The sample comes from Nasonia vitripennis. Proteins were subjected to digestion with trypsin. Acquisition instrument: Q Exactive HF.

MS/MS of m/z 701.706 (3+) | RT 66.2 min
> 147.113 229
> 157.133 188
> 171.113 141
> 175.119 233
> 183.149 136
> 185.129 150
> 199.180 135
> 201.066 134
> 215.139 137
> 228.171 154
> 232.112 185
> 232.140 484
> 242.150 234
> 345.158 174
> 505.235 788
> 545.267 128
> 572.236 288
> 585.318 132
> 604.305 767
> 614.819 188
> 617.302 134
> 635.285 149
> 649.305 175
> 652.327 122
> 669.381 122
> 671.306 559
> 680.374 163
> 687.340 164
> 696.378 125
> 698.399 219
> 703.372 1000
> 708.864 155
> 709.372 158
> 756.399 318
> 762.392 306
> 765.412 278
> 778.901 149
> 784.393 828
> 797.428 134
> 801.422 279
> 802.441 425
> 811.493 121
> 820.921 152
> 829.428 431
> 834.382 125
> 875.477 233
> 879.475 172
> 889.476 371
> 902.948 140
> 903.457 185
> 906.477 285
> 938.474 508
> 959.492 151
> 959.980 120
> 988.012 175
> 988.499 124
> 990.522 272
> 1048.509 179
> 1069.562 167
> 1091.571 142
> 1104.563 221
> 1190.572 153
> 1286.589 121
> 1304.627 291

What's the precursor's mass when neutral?
Neutral mass: 2102.096 Da; formula: (m/z − 1.00728) × 3.

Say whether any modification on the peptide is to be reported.
Yes. Modification entry: oxidation on M15.

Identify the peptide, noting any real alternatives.
KVAFTGSTEIGHLIM[Oxidation]QAAGR [99%]

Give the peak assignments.
y(1) = 175.119, y(2) = 232.140, y(6) = 649.305, y(7) = 762.392, y(8) = 875.477, y(10) = 1069.562, y(15) 2+ = 778.901, y(16) 2+ = 829.428, y(17) 2+ = 902.948, y(18) 2+ = 938.474, y(19) 2+ = 988.012, b(2) = 228.171, b(11) = 1091.571, b(12) 2+ = 614.819, b(15) 2+ = 801.422, y(7)-CH4SO = 698.399, y(18)-CH4SO 2+ = 906.477, b(9)-H2O = 903.457, parent-CH4SO 3+ = 680.374

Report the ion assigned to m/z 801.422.
For m/z 801.422, the assignment is b(15) 2+: the first 15 residues (KVAFTGSTEIGHLIM), charge 2+.